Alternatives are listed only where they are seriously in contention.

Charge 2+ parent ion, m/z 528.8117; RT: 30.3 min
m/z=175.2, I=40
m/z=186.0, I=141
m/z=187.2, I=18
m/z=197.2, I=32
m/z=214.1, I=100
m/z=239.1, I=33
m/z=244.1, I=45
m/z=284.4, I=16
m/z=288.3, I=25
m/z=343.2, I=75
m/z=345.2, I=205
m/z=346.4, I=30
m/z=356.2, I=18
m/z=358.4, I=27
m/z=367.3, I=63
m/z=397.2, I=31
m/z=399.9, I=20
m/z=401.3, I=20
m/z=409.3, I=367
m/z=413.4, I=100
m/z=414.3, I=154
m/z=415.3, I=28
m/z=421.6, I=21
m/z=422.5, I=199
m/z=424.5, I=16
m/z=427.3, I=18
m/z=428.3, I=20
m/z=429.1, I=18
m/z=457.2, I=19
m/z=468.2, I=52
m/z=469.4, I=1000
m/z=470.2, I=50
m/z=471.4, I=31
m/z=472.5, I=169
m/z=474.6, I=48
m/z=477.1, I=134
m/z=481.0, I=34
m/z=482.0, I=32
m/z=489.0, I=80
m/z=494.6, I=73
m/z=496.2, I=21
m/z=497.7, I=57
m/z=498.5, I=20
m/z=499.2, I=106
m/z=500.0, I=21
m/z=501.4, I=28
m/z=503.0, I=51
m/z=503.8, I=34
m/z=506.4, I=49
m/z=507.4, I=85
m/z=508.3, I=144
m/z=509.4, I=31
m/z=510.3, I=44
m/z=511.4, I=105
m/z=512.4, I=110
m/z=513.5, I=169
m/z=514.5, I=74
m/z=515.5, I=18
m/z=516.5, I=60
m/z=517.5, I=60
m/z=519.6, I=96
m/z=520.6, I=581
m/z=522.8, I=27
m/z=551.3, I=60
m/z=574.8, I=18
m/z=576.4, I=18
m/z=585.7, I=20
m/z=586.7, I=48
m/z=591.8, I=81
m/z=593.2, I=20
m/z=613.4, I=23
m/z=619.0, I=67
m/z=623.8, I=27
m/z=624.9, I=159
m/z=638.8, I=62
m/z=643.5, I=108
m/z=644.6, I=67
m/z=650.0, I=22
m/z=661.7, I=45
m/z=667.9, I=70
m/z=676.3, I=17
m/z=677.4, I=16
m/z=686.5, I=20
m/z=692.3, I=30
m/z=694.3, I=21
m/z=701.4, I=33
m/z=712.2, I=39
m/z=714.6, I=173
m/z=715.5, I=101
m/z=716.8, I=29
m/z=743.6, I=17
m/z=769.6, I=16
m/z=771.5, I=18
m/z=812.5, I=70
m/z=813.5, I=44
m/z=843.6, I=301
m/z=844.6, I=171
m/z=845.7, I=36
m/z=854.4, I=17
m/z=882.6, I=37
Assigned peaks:
ion	m/z
y1	175.2
y2	288.3
y3	345.2
y5	643.5
y6	714.6
y7	843.6
y7^2	422.5
b2	214.1
b3	343.2
b4	414.3
b8	882.6
y4-18	512.4
y4-17	513.5
y7-18^2	413.4
b2-17	197.2
b4-17	397.2
b5-17	510.3
b6-18	694.3
a2	186.0
b4 iso1	415.3
y4-17 iso1	514.5
y6 iso1	715.5
y7 iso1	844.6
Proposed sequence: NVEAIK[Carbamidomethyl]GLR (leaning)

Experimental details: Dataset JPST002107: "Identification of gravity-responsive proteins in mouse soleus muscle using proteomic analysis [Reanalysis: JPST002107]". Sample species: Mus musculus. Sample details: strain: C57BL/6J; material: soleus muscle; treatment: hypergravity. The proteins were cleaved with trypsin. Source instrument: LTQ Orbitrap Elite. Fragments were measured at unit resolution, so match them within 0.5 m/z.